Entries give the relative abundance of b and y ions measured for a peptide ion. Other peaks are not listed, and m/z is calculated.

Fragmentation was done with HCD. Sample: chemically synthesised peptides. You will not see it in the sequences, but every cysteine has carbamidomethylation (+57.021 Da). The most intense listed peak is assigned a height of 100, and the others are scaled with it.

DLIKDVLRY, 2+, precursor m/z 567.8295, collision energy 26
(182.08,4) [y1] (229.12,55) [b2] (338.18,6) [y2] (342.20,20) [b3] (397.23,32) [y6^2] (451.27,8) [y3]
(453.77,72) [y7^2] (470.30,2) [b4] (477.29,40) [b8^2] (510.32,40) [y8^2] (550.33,25) [y4] (585.32,15) [b5]
(665.36,82) [y5] (684.39,3) [b6] (793.46,100) [y6] (797.48,4) [b7] (906.54,26) [y7]

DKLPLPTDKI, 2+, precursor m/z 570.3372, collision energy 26
(132.10,1) [y1] (244.13,29) [b2] (260.20,5) [y2] (357.21,41) [b3] (375.22,1) [y3] (392.23,2) [y7^2]
(448.78,2) [y8^2] (454.27,2) [b4] (476.27,1) [y4] (504.79,1) [b9^2] (512.82,7) [y9^2] (567.35,11) [b5]
(573.32,28) [y5] (664.40,1) [b6] (686.41,2) [y6] (765.45,5) [b7] (783.46,100) [y7] (880.48,4) [b8]
(896.55,24) [y8] (1008.57,2) [b9]

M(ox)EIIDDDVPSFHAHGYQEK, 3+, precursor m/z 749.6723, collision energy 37
(147.11,11) [y1] (276.16,12) [y2] (277.09,90) [b2] (390.17,100) [b3] (404.21,7) [y3] (416.70,1) [y7^2]
(485.23,8) [y8^2] (503.25,2) [b4] (558.76,6) [y9^2] (567.28,8) [y4] (602.28,6) [y10^2] (618.28,1) [b5]
(624.30,31) [y5] (650.81,48) [y11^2] (700.34,7) [y12^2] (757.85,2) [y13^2] (761.36,39) [y6] (815.37,4) [y14^2]
(832.39,27) [y7] (848.33,1) [b7] (872.88,4) [y15^2] (929.42,2) [y16^2] (969.45,17) [y8] (1116.52,6) [y9]
(1203.55,9) [y10] (1300.61,51) [y11] (1399.68,2) [y12] (1629.73,1) [y14] (1744.76,1) [y15]